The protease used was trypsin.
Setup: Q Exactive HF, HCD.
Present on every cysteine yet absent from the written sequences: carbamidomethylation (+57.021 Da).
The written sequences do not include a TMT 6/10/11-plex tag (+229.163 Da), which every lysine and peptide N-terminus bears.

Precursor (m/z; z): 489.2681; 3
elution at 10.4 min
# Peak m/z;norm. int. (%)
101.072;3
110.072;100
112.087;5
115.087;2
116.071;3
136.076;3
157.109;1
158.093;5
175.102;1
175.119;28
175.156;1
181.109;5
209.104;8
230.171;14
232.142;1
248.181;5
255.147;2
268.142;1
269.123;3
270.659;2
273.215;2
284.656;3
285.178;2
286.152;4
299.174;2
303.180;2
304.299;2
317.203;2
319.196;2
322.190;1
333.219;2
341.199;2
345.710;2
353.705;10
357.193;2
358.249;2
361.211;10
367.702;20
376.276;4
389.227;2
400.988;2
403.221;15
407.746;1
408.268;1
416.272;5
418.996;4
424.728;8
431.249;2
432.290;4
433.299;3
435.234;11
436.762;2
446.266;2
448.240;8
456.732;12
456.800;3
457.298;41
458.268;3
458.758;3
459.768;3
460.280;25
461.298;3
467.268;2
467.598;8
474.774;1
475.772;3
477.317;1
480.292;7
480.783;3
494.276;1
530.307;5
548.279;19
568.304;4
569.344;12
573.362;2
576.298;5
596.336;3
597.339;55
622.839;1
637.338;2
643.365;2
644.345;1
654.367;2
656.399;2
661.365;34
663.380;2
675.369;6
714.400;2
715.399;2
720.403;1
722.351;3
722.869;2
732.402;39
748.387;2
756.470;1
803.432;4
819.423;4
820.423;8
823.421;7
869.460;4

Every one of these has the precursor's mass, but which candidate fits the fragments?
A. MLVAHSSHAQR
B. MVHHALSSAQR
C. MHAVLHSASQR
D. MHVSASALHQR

B, i.e. MVHHALSSAQR. How many b and y ions match? 4 for A, 14 for B, 5 for C and 7 for D.

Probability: 99%
Annotated peaks:
101.072 imm(Q)
110.072 imm(H)
112.087 imm(R-NH3)
157.109 y1-H2O+
158.093 y1-NH3+
175.119 y1+
181.109 internal-HA-CO
209.104 internal-HA
230.171 cleaved tag
286.152 y2-NH3+
299.174 b3++
303.180 y2+
322.190 internal-HAL
333.219 a1+
357.193 y3-NH3+
361.211 b1+
367.702 b4++
403.221 b5++
435.234 y8++
459.768 b6++
460.280 b2+
494.276 b7-H2O++
548.279 y5+
569.344 a3+
597.339 b3+
637.338 b10-H2O++
661.365 y6+
732.402 y7+
869.460 y8+